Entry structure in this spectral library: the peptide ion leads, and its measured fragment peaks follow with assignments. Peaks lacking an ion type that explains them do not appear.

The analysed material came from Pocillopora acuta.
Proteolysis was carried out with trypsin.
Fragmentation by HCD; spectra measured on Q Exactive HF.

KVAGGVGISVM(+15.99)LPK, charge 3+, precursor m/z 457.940
104.05 : 0.087 immonium M
129.10 : 1.000 y1-H2O
130.09 : 0.228 y1-NH3
147.11 : 0.452 y1
226.15 : 0.115 y2-H2O
244.17 : 0.527 y2
334.14 : 0.221 internal-SVM(+15.99)
357.25 : 0.114 y3
413.25 : 0.228 b5
447.23 : 0.087 internal-ISVM(+15.99)
484.32 : 0.087 a6
504.29 : 0.301 y4
512.32 : 0.123 b6
541.35 : 0.150 a7
551.33 : 0.120 b7-H2O
569.34 : 0.622 b7
603.35 : 0.178 y5
626.39 : 0.294 y6-CH4SO
690.39 : 0.765 y6
Match confidence: 0.99

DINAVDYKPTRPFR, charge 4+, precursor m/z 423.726
120.08 : 0.038 immonium F
136.08 : 0.127 immonium Y
143.12 : 0.077 internal-AV-CO
158.09 : 0.208 y1-NH3
171.11 : 0.024 internal-AV
175.12 : 0.083 y1
186.09 : 0.129 internal-NA
201.12 : 1.000 a2
229.12 : 0.069 b2
285.16 : 0.047 internal-NAV
292.17 : 0.030 internal-YK
355.54 : 0.052 y8 3+
378.71 : 0.015 y6-NH3 2+
387.22 : 0.347 y6 2+
393.88 : 0.037 y9 3+
419.24 : 0.038 y3
426.90 : 0.058 y10 3+
442.76 : 0.016 y7-NH3 2+
450.58 : 0.028 y11 3+
451.27 : 0.094 y7 2+
524.29 : 0.030 y8-NH3 2+
532.80 : 0.486 y8 2+
581.31 : 0.070 y9-H2O 2+
590.32 : 0.625 y9 2+
639.85 : 0.381 y10 2+
675.37 : 0.080 y11 2+
756.41 : 0.100 y6-NH3
773.44 : 0.057 y6
Match confidence: 0.99

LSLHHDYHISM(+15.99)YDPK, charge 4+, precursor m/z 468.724
129.10 : 0.219 y1-H2O
130.09 : 0.049 y1-NH3
136.08 : 0.246 immonium Y
147.11 : 0.193 y1
173.13 : 0.103 a2
201.12 : 0.046 b2
226.15 : 0.144 y2-H2O
235.07 : 0.048 internal-SM(+15.99)
244.17 : 1.000 y2
251.15 : 0.073 internal-LH
275.13 : 0.027 internal-HH
279.10 : 0.034 internal-DY
320.17 : 0.042 internal-SLH-H2O
338.18 : 0.084 internal-SLH
401.87 : 0.032 b10 3+
426.14 : 0.032 internal-M(+15.99)YD
475.24 : 0.025 internal-SLHH
502.24 : 0.132 b8 2+
513.16 : 0.037 internal-SM(+15.99)YD
522.25 : 0.026 y4
553.21 : 0.037 internal-HHDY
558.78 : 0.031 b9 2+
593.29 : 0.132 b10-H2O 2+
602.30 : 0.088 b10 2+
666.80 : 0.062 b11-H2O 2+
675.81 : 0.074 b11 2+
703.35 : 0.023 b6
756.32 : 0.036 y6
866.41 : 0.047 b7
869.40 : 0.023 y7
1003.46 : 0.076 b8
Match confidence: 0.99

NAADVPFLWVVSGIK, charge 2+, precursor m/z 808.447
120.08 : 0.648 immonium F
129.10 : 0.158 y1-H2O
147.11 : 0.100 y1
158.09 : 0.240 a2
159.09 : 0.044 immonium W
186.09 : 0.430 b2
187.11 : 0.041 internal-VS
240.10 : 0.055 b3-NH3
245.13 : 0.069 internal-PF
257.12 : 0.161 b3
258.11 : 0.080 internal-AAD
355.12 : 0.101 b4-NH3
358.21 : 0.090 internal-PFL
372.15 : 0.620 b4
404.25 : 0.093 y4
443.22 : 0.080 a5
471.22 : 0.076 b5
503.32 : 0.106 y5
544.29 : 0.106 internal-PFLW
573.34 : 0.045 y10 2+
602.39 : 0.090 y6
643.36 : 0.142 internal-PFLWV
742.43 : 0.090 internal-PFLWVV
788.46 : 0.131 y7
901.55 : 0.080 y8
1048.62 : 0.067 y9
1145.67 : 1.000 y10
1244.74 : 0.065 y11
1359.76 : 0.108 y12
1430.80 : 0.079 y13
Match confidence: 0.99